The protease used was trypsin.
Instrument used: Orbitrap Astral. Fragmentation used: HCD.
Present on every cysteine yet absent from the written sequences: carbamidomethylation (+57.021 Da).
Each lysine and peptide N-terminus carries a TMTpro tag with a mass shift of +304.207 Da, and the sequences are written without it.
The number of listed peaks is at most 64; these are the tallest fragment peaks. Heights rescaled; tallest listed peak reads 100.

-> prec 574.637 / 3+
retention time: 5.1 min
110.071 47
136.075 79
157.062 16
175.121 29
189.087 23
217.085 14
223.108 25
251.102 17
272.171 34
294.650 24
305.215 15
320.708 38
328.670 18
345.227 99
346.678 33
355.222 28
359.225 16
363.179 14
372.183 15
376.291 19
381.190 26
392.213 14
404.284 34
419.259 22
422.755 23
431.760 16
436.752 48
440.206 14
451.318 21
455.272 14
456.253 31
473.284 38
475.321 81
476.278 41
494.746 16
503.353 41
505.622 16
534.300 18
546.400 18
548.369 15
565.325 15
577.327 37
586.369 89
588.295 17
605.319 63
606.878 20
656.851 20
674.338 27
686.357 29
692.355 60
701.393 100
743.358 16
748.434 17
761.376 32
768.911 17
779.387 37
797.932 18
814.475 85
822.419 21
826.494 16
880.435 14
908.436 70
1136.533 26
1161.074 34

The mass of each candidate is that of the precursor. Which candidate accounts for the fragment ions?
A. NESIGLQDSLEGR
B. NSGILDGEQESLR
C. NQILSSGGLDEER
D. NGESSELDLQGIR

D
Compare the matched b and y ions: 2 for A, 4 for B, 3 for C and 13 for D.

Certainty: 99%
What each peak is: {"175.121": "y(1)", "345.227": "y(3)", "473.284": "y(4)", "586.369": "y(5)", "701.393": "y(6)", "814.475": "y(7)", "419.259": "b(1)", "476.278": "b(2)", "605.319": "b(3)", "692.355": "b(4)", "779.387": "b(5)", "908.436": "b(6)", "1136.533": "b(8)", "455.272": "y(4)-H2O", "456.253": "y(4)-NH3", "588.295": "b(3)-NH3", "674.338": "b(4)-H2O", "761.376": "b(5)-H2O", "577.327": "a(3)", "880.435": "a(6)", "305.215": "intact tag"}